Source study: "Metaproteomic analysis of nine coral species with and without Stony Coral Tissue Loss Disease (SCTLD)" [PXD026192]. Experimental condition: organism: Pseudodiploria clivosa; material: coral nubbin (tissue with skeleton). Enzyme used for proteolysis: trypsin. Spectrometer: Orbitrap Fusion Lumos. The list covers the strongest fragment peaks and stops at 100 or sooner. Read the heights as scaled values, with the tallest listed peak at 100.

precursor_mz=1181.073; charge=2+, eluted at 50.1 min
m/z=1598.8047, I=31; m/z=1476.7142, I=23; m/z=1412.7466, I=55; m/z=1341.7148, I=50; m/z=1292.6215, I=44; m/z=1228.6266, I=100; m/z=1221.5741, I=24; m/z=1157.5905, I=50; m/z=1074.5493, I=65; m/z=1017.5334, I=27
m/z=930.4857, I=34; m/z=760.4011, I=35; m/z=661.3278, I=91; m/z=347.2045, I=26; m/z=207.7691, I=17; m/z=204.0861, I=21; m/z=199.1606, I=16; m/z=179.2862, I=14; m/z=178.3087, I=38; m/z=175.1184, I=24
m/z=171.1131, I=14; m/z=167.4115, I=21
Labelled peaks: 175.1184 = y1 | 347.2045 = y3 | 661.3278 = y6 | 760.4011 = y7 | 930.4857 = y9 | 1017.5334 = y10 | 1074.5493 = y11 | 1221.5741 = y12 | 1292.6215 = y13 | 171.1131 = b2 | 1157.5905 = y12-CH4SO | 1228.6266 = y13-CH4SO | 1341.7148 = y14-CH4SO | 1412.7466 = y15-CH4SO | 1598.8047 = y17-CH4SO
Proposed sequence: GLGLDENGEALAM[+15.9949]GSGLVGQETAR
Confidence in the match: 90%
Other contenders: -
Intensity explained: 82%
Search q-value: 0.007
Measured neutral mass: 2360.131 Da